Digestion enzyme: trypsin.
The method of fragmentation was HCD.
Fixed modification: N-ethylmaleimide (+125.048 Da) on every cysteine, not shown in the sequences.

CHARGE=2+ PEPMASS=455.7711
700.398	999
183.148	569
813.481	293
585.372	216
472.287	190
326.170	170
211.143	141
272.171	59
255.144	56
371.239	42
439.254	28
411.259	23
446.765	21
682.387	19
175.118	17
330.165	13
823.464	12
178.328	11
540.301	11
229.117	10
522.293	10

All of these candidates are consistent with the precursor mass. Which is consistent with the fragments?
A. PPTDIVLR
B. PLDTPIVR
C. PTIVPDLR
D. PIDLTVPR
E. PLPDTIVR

Option D, PIDLTVPR.

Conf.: 99%
Peak identities:
  175.118 y1
  183.148 a2
  211.143 b2
  229.117 int(ID)
  255.144 y2-NH3
  272.171 y2
  326.170 b3
  330.165 int(DLT)
  371.239 y3
  411.259 a4
  439.254 b4
  446.765 precursor-H2O^2+
  472.287 y4
  522.293 b5-H2O
  540.301 b5
  585.372 y5
  682.387 y6-H2O
  700.398 y6
  813.481 y7